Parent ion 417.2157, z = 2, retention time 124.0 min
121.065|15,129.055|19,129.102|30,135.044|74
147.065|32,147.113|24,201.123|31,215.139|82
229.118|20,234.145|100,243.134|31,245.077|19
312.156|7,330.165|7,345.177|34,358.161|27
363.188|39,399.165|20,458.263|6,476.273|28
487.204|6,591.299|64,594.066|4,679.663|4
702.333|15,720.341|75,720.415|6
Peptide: LEDIESK
Confidence: 99%
Lower-ranked matches: none in contention
PTMs: none | Elemental formula: C35H60N8O15 | Calculated mass: 832.4178 Da | Intensity explained: 78% | Bonds covered: 6 of 6 | Protein match: X-ray repair cross-complementing protein 5 (XRCC5, P13010) | Species: Homo sapiens | Measured neutral mass: 832.417 Da
Peaks accounted for: [(129.102, "y1-H2O"), (147.113, "y1"), (201.123, "internal DI-CO"), (215.139, "a2"), (229.118, "internal DI"), (234.145, "y2"), (243.134, "b2"), (245.077, "internal ED"), (330.165, "a3"), (345.177, "y3-H2O"), (358.161, "b3"), (363.188, "y3"), (458.263, "y4-H2O"), (476.273, "y4"), (487.204, "internal EDIE"), (591.299, "y5"), (702.333, "y6-H2O"), (720.341, "y6")]

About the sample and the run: The sample originates from Homo sapiens. Sample conditions: strain: MDA-MB-231; material: cell lysate; extract: RNA pull-down with biotinylated antisense probe, on-bead tryptic digest. Digestion was done with trypsin. MS instrument: Orbitrap Exploris 480 | fragmentation: HCD.